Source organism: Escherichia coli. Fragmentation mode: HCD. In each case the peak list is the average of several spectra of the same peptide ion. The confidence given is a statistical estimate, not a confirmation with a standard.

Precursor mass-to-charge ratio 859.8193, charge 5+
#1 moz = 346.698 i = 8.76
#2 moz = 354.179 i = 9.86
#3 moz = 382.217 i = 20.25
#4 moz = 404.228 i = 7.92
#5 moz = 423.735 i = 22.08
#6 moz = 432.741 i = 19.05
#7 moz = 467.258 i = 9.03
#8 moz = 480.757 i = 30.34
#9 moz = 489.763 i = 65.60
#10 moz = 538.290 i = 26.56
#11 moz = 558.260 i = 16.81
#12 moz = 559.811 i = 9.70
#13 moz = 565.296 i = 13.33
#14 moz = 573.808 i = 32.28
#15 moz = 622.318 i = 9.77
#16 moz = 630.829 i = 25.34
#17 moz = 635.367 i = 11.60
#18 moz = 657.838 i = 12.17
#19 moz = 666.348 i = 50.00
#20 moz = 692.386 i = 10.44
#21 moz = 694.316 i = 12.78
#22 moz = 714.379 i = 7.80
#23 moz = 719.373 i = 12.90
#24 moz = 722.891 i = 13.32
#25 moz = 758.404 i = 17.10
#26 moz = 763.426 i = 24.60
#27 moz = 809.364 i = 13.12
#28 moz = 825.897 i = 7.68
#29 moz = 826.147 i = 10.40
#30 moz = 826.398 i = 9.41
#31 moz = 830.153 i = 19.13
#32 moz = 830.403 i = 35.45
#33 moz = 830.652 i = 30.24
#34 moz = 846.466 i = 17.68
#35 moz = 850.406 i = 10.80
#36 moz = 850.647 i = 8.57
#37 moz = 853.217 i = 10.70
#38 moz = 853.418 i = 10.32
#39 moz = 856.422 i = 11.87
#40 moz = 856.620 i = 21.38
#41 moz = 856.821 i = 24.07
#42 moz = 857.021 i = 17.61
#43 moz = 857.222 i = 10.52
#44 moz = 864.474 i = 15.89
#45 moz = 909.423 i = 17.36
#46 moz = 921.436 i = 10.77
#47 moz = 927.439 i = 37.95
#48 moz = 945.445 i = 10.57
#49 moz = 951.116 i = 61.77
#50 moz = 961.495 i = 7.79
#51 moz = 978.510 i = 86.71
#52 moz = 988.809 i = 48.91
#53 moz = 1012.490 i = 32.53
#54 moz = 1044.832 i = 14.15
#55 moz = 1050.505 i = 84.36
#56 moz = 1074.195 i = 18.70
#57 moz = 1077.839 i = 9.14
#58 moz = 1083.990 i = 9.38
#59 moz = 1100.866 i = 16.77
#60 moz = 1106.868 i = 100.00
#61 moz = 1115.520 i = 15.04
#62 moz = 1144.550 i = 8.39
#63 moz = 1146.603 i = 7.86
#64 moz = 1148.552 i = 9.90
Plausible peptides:
#1 HRDLLGATNPANALAGTLRADYADSLTENGTHGSDSVESAAR - good
Molecular formula: C177H284N58O67
Backbone bonds with an ion: 19 of 41
From protein: Nucleoside diphosphate kinase (ndk, P0A763)
Species: Escherichia coli
Order not fixed by the main ion series: H1-L5, G16-D21, Y22-D24, S25-L26, T27-E28, N29-T31, H32-G33, S34-D35, S36-E38, S39-R42
Identified fragments:
* 978.510 = b9
* 1050.505 = y31(3+)
* 489.763 = b9(2+)
* 951.116 = y28(3+)
* 666.348 = b13(2+)
* 988.809 = y29(3+)
* 927.439 = y27(3+)
* 1012.490 = y30(3+)
* 573.808 = b11(2+)
* 480.757 = b9-H2O(2+)
* 538.290 = b10(2+)
* 630.829 = b12(2+)
* 763.426 = b7
* 856.821 = prec-NH3(5+)+2i
* 423.735 = b8-H2O(2+)
* 856.620 = prec-NH3(5+)+i
* 382.217 = b7(2+)
* 432.741 = b8(2+)
* 846.466 = b8-H2O
* 857.021 = prec-NH3(5+)+3i
* 909.423 = y18(2+)
* 758.404 = b15(2+)
* 558.260 = y11(2+)
* 864.474 = b8
* 1115.520 = y11
* 565.296 = b11-NH3(2+)
* 722.891 = b14(2+)
* 809.364 = y16(2+)
* 719.373 = y7
* 694.316 = y14(2+)
* 657.838 = b13-NH3(2+)
* 856.422 = prec-NH3(5+)
* 635.367 = b5
* 921.436 = y9
* 692.386 = b6
* 354.179 = internal PANA
* 622.318 = b12-NH3(2+)
* 1083.990 = y21(2+)
* 467.258 = internal PANAL
* 346.698 = b6(2+)
* 1144.550 = y34(3+)
* 404.228 = y4
* 1146.603 = b11
* 714.379 = b14-NH3(2+)
* 961.495 = b9-NH3